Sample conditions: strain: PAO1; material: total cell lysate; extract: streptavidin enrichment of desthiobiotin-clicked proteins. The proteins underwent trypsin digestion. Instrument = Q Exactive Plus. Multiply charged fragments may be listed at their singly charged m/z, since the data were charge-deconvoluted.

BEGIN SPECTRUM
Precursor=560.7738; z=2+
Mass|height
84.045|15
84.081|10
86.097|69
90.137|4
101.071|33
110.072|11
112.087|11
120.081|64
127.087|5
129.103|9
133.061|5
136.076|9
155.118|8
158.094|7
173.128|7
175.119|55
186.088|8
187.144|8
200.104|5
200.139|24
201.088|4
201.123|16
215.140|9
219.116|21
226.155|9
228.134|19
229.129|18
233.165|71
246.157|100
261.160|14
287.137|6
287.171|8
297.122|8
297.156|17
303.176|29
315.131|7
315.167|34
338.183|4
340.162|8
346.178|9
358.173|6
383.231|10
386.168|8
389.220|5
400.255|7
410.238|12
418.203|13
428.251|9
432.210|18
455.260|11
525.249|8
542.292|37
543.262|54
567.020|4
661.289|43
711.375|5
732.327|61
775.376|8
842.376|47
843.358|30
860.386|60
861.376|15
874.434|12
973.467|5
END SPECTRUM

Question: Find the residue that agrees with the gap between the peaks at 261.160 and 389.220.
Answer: A gap of 128.060 fits glutamine (Q), residue mass 128.059.

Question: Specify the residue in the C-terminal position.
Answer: Arginine (R)

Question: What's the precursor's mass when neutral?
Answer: Mass (neutral) 1119.533 Da, computed as (m/z − 1.00728) × 2.

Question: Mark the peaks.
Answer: y1 +R = 175.119 | y2 +A = 246.157 | y3 +G = 303.176 | y4 +D = 418.203 | y6 +NE = 661.289 | y7 +A = 732.327 | y8 +Q = 860.386 | y9 +L = 973.467 | b2 +FL = 261.160 | b3 +Q = 389.220 | y1-NH3 = 158.094 | y2-NH3 = 229.129 | y8-H2O = 842.376 | y8-NH3 = 843.358 | a2 = 233.165 | int AN = 186.088 | int QA = 200.104 | int ANE = 315.131 | imm. E-H2O = 84.045 | imm. L/I = 86.097 | imm. Q = 101.071 | imm. R-NH3 = 112.087 | imm. F = 120.081

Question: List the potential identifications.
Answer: FLQANEDGAR
Confidence in the match: 99%